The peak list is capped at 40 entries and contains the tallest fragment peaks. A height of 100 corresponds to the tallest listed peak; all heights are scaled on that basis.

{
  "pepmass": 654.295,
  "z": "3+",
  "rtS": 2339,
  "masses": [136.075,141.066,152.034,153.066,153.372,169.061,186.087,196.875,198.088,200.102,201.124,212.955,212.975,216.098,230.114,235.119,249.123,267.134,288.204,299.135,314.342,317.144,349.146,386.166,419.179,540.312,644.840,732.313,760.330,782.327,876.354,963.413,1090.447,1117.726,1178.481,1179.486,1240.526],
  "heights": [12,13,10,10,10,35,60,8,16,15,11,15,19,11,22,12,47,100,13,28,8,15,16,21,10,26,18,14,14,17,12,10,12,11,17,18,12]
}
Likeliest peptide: GQYVHM(ox)GSSGSASTQSLFT - 85%
Intensity explained: 69% | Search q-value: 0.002 | Protein match: Fructose-bisphosphate aldolase B (ALDOB, Q3T0S5) | Residues: 341-359 | Taxon: Bos taurus | Termini: one end was not made by the enzyme | Residues the ladder does not order: G1-Q2, V4-M6, G7-S8, G10-A12, S13-L17, F18-T19
Fragment ions: 267.134 y2 | 186.087 b2 | 349.146 b3 | 732.313 b6 | 876.354 b8 | 963.413 b9 | 1178.481 b12 | 249.123 y2-H2O | 169.061 b2-NH3 | 386.166 b7-H2O^2 | 1090.447 b11-NH3 | 782.327 b16-H2O^2 | 198.088 int QS-H2O | 201.124 int SL | 216.098 int QS | 230.114 int TQ | 299.135 int STQ-H2O | 317.144 int STQ | 136.075 Imm-Y | 1179.486 b12+i

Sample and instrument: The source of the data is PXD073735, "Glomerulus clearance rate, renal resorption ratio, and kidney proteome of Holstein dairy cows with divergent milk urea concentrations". This one is from Bos taurus. Sample conditions: strain: German Holstein; material: kidney cortex and medulla; medium: total mixed ration, 15% crude protein. Protein cleavage by trypsin. The instrument in this experiment was Q Exactive HF.